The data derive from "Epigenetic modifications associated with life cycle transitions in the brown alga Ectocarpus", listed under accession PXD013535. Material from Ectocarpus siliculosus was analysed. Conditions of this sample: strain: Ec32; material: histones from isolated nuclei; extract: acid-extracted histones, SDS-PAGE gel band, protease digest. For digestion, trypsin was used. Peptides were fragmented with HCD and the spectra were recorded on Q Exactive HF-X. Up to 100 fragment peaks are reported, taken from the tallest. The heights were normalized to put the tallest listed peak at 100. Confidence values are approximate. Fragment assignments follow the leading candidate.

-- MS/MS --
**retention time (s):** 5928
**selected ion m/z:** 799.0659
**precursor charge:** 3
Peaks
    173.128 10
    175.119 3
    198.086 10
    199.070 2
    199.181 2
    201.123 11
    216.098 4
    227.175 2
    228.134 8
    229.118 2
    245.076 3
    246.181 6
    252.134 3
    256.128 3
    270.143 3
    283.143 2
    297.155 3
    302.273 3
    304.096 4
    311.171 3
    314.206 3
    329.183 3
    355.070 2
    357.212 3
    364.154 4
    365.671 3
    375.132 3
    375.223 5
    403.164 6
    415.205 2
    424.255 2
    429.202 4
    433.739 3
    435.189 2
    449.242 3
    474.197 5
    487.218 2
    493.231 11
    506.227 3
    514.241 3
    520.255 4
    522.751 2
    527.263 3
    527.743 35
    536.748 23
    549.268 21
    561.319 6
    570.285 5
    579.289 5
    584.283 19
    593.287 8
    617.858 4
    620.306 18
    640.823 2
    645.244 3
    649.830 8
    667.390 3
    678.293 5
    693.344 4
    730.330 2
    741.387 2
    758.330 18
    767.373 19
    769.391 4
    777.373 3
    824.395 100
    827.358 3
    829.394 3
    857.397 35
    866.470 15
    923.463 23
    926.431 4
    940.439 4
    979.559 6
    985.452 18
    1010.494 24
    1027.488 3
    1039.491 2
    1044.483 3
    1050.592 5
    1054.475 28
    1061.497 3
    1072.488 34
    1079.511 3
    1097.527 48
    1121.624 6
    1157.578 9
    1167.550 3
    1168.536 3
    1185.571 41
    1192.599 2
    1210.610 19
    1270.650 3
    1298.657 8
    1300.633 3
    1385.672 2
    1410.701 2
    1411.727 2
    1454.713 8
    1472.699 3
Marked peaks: 246.181 = y2 | 375.223 = y3 | 549.268 = y4 | 620.306 = y5 | 767.373 = y6 | 824.395 = y7 | 923.463 = y8 | 1010.494 = y9 | 1097.527 = y10 | 1210.610 = y11 | 245.076 = b2 | 645.244 = b5 | 758.330 = b6 | 857.397 = b7 | 429.202 = b7 2+ | 985.452 = b8 | 493.231 = b8 2+ | 1072.488 = b9 | 536.748 = b9 2+ | 1185.571 = b10 | 593.287 = b10 2+ | 1298.657 = b11 | 649.830 = b11 2+ | 693.344 = b12 2+ | 357.212 = y3-H2O | 1079.511 = y10-H2O | 1192.599 = y11-H2O | 1054.475 = b9-H2O | 527.743 = b9-H2O 2+ | 1167.550 = b10-H2O | 1168.536 = b10-NH3 | 584.283 = b10-H2O 2+ | 640.823 = b11-H2O 2+ | 1454.713 = b13-H2O | 730.330 = a6 | 1157.578 = a10 | 173.128 = internal SL-CO | 198.086 = internal QS-H2O | 199.181 = internal LL-CO | 201.123 = internal SL | 216.098 = internal QS | 227.175 = internal LL | 228.134 = internal VQ | 229.118 = internal EV | 304.096 = internal C(+71.04)E | 311.171 = internal QSL-H2O | 314.206 = internal SLL | 329.183 = internal QSL | 375.132 = internal AC(+71.04)E | 403.164 = internal C(+71.04)EV | 474.197 = internal AC(+71.04)EV
Best candidate: DEDRELVQSLLSSVGFAC(+71.04)EVK [0.75] or none of these [0.25]
Precursor neutral mass: 2394.176 Da